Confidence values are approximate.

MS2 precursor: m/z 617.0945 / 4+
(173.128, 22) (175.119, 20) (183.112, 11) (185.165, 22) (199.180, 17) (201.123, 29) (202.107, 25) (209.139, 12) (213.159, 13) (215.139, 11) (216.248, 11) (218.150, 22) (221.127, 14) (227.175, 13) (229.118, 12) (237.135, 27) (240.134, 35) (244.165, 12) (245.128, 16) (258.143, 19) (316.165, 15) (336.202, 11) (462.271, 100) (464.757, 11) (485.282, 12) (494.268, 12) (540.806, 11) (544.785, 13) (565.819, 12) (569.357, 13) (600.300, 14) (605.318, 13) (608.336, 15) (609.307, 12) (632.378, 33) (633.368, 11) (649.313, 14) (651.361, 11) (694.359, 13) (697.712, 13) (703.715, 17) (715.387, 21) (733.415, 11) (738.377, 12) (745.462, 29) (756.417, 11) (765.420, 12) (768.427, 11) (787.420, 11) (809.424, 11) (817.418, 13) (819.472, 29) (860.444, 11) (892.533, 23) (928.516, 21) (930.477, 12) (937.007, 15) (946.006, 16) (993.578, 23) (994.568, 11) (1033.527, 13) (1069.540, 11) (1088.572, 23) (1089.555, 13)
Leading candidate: GSLVHVKDTDIAVHTFLGIPFAK (99%)
Monoisotopic mass: 2464.3478 Da
Share of listed intensity explained: 42%
Residues whose order the peaks leave open: G1-L3, K7-V13, A22-K23
Fragment matches: y3++ 183.112 | y2-NH3+ 201.123 | y2+ 218.150 | b3-H2O+ 240.134 | b3+ 258.143 | int PFA 316.165 | int VHV 336.202 | y4+ 462.271 | b5+ 494.268 | y10++ 565.819 | y6+ 632.378 | y19+++ 703.715 | y7+ 745.462 | y14-NH3++ 756.417 | b15++ 787.420 | y8+ 892.533 | y17-NH3++ 928.516 | y17++ 937.007 | b18++ 946.006 | y9+ 993.578

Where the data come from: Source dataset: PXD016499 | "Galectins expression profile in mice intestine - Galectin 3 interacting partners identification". The sample analysed here came from Mus musculus. The sample: strain: C57BL/6; material: jejunum enterocytes. The protein sample was treated with trypsin for digestion. Fragmentation was done with HCD.